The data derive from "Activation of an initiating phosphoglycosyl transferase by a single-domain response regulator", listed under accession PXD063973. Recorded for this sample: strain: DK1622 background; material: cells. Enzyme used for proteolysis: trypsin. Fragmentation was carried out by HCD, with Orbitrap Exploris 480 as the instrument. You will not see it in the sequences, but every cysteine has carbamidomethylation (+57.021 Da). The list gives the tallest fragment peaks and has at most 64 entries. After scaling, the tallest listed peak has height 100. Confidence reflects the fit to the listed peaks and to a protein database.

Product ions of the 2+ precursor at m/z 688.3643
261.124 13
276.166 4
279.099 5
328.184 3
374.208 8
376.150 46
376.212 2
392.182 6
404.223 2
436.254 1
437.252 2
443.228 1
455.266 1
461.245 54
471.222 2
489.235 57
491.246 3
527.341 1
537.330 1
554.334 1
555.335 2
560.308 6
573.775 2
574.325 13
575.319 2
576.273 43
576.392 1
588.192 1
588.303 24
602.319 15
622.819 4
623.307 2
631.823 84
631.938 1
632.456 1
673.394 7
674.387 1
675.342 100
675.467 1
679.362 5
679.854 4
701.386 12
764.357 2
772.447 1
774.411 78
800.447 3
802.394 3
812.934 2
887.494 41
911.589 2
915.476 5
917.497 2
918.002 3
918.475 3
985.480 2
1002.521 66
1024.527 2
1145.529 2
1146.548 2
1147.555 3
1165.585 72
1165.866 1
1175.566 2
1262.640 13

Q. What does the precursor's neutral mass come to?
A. In daltons, 1374.714, from (m/z − 1.00728) × 2.

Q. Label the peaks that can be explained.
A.
- 276.166: y2
- 404.223: y3
- 461.245: y4
- 576.273: y5
- 675.342: y6
- 774.411: y7
- 887.494: y8
- 1002.521: y9
- 1165.585: y10
- 1262.640: y11
- 631.823: y11²⁺
- 374.208: b3
- 489.235: b4
- 602.319: b5
- 701.386: b6
- 915.476: b8
- 622.819: y11-H2O²⁺
- 623.307: y11-NH3²⁺
- 471.222: b4-H2O
- 574.325: a5
- 673.394: a6
- 679.362: precursor-H2O²⁺
- 679.854: precursor-NH3²⁺
- 261.124: internal PY
- 279.099: internal YD
- 328.184: internal DLV
- 376.150: internal PYD
- 392.182: internal YDL
- 588.303: internal PYDLV

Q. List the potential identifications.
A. LPYDLVVDGQTR
P(correct): 99%

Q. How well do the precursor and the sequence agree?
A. We calculate m/z 688.3644, so the error is -0.2 ppm.